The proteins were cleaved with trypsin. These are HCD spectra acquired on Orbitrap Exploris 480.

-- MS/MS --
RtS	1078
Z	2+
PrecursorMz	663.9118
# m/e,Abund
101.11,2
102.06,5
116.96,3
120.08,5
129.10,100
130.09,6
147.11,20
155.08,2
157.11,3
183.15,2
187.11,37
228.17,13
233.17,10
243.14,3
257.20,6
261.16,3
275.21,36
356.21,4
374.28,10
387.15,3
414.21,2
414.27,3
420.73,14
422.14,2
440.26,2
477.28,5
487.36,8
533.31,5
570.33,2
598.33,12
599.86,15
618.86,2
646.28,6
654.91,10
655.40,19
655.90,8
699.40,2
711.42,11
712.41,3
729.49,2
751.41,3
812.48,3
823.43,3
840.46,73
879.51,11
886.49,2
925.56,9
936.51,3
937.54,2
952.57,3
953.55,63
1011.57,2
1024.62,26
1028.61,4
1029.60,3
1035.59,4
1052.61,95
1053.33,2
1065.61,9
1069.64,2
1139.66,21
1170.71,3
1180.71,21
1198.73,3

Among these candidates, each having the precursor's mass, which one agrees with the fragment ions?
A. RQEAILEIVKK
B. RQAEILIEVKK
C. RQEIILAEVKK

Answer A: RQEAILEIVKK. Matched b and y ions: 16 for A, 12 for B and 9 for C.

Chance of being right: 0.99
Fragment annotation:
- 147.11: y1+
- 275.21: y2+
- 374.28: y3+
- 487.36: y4+
- 729.49: y6+
- 1170.71: y10+
- 414.21: b3+
- 598.33: b5+
- 711.42: b6+
- 356.21: b6++
- 840.46: b7+
- 420.73: b7++
- 953.55: b8+
- 477.28: b8++
- 1052.61: b9+
- 1180.71: b10+
- 129.10: y1-H2O+
- 130.09: y1-NH3+
- 257.20: y2-H2O+
- 823.43: b7-NH3+
- 936.51: b8-NH3+
- 1035.59: b9-NH3+
- 570.33: a5+
- 1024.62: a9+
- 654.91: prec-H2O++
- 228.17: int. VK
- 243.14: int. LE
- 101.11: imm(K)
- 102.06: imm(E)